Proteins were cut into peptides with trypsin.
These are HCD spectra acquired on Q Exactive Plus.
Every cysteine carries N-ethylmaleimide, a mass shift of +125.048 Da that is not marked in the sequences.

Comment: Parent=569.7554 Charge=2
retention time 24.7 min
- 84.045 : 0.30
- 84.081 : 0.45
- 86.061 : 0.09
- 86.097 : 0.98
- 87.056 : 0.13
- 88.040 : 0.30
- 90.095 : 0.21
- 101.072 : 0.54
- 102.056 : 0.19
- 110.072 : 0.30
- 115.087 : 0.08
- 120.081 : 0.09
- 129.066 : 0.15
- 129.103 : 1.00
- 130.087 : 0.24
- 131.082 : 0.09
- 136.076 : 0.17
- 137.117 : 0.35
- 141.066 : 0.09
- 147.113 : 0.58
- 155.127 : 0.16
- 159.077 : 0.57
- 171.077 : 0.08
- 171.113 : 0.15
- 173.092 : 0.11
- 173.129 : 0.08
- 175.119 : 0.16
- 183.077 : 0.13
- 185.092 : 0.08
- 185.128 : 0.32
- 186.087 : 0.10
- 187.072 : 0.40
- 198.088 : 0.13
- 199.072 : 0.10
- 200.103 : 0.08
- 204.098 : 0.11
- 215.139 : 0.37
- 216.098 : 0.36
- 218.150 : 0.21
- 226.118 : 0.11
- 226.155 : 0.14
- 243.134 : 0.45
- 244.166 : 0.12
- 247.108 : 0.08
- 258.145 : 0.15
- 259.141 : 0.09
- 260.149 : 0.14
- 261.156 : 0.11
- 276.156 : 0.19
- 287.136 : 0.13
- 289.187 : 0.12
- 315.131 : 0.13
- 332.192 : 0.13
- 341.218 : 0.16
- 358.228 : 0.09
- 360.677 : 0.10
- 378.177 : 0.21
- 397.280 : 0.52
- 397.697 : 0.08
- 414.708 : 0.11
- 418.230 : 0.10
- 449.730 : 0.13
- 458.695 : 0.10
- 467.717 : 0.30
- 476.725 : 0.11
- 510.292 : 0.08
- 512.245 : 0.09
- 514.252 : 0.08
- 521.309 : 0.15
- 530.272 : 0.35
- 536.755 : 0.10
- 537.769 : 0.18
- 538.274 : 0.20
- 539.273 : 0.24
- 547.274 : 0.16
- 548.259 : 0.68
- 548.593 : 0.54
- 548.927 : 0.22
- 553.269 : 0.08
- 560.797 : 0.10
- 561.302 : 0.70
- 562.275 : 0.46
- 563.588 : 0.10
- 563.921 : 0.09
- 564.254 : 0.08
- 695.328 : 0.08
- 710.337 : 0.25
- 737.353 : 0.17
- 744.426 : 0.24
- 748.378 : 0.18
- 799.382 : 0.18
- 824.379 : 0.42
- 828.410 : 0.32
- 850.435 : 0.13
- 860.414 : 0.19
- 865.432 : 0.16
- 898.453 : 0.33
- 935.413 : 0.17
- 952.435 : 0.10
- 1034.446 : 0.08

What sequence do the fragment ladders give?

A precursor at m/z 569.7554 with charge 2+ means a neutral mass of 1137.496 Da.

y series, reading in from the C-terminus, initial value water plus a proton (19.018):
y1 147.113: +128.095 = K
y2 218.150: +71.037 = A
y3 289.187: +71.037 = A
y4 418.230: +129.043 = E
y5 547.274: +129.044 = E
y6 710.337: +163.063 = Y
y7 824.379: +114.042 = N
y8 952.435: +128.056 = Q
Whole peptide (MH+) minus the last y ion: 186.07 = tentatively W, or A + D, or E + G, order unknown

b fragments, read from the N-terminus, starting with one proton (1.007):
b? 187.072: +186.065 = tentatively W, or A + D, or E + G, order unknown
b? 315.131: +128.059 = Q

That gives [186.065]QNYEEAAK; these steps do not settle the rest.

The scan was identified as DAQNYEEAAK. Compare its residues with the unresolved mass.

- DA: calculated 186.064, observed 186.065
The peptide's calculated mass is 1137.494 Da.

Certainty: very high, 99%
Annotated peaks: 84.045 Imm-E-H2O; 84.081 Imm-K-NH3; 87.056 Imm-N; 88.040 a1; 101.072 Imm-Q; 102.056 Imm-E; 129.103 y1-H2O; 130.087 y1-NH3; 136.076 Imm-Y; 147.113 y1; 159.077 a2; 187.072 b2; 218.150 y2; 287.136 a3; 289.187 y3; 315.131 b3; 418.230 y4; 467.717 y8-H2O^2; 476.725 y8^2; 512.245 y9^2; 547.274 y5; 710.337 y6; 824.379 y7; 935.413 y8-NH3; 952.435 y8